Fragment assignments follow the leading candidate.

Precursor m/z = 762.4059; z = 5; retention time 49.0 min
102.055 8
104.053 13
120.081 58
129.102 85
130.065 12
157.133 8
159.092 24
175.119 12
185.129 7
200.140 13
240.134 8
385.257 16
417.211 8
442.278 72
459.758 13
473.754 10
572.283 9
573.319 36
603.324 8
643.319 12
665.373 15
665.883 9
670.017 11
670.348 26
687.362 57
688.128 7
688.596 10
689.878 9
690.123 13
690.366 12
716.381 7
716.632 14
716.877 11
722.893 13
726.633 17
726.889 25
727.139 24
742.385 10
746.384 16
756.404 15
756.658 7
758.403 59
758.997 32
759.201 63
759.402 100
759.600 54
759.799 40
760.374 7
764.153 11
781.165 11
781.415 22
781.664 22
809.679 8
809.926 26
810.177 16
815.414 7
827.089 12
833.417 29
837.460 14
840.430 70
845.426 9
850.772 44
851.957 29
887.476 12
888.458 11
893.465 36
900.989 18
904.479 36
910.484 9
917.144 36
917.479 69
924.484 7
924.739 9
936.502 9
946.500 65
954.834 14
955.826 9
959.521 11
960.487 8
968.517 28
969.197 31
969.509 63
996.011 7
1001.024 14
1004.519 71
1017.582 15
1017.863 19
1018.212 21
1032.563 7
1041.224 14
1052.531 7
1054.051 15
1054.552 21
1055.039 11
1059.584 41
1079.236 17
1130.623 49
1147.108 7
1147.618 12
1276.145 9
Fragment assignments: 175.119 -> y1 +R | 385.257 -> y3 +PL | 442.278 -> y4 +G | 573.319 -> y5 +M | 687.362 -> y6 +N | 758.403 -> y7 +A | 1052.531 -> y9 +FF | 840.430 -> y15++ | 904.479 -> y16++ +K | 603.324 -> y16+++ | 1004.519 -> y18++ +AE | 670.017 -> y18+++ | 1054.051 -> y19++ +V | 827.089 -> y22+++ +DAW | 850.772 -> y23+++ +A | 893.465 -> y24+++ +K | 917.144 -> y25+++ +A | 954.834 -> y26+++ +L | 185.129 -> b2 +LA | 746.384 -> b6 | 833.417 -> b7 +S | 417.211 -> b7++ | 946.500 -> b8 +L | 473.754 -> b8++ | 1059.584 -> b9 +L | 1130.623 -> b10 +A | 665.373 -> b12++ +KA | 722.893 -> b13++ +D | 900.989 -> b16++ +AWV | 936.502 -> b17++ +A | 1001.024 -> b18++ +E | 968.517 -> b26+++ | 1041.224 -> b28+++ +FA | 1079.236 -> b29+++ +N | 960.487 -> y17-NH3++ | 996.011 -> y18-NH3++ | 815.414 -> b7-H2O | 157.133 -> a2 | 758.997 -> precursor-NH3^5 | 200.140 -> internal-AK | 102.055 -> Imm-E | 104.053 -> Imm-M | 120.081 -> Imm-F | 159.092 -> Imm-W | 670.348 -> y18+++ isotope | 759.201 -> precursor-NH3^5 isotope | 759.402 -> precursor-NH3^5 2nd isotope | 759.600 -> precursor-NH3^5 3rd isotope | 917.479 -> y25+++ isotope | 1054.552 -> y19++ isotope
Match: LAERFESLLAKADAWVAEKGSRPMVFFANMGPLR [0.99]
Modifications: none
Precursor error: +4.7 ppm
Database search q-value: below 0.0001
Protein's organism: Akkermansia muciniphila
Neutral mass: 3806.993 Da

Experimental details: The origin of the sample is Akkermansia muciniphila ATCC BAA-835. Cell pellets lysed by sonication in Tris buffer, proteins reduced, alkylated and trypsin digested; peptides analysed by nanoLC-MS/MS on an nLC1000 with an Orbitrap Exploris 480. The sample: strain: MucT (ATCC BAA-835); material: cells; medium: basal medium; treatment: vehicle control; time: 12 h. Proteins were subjected to digestion with trypsin. Acquisition details: instrument Orbitrap Exploris 480, fragmentation HCD.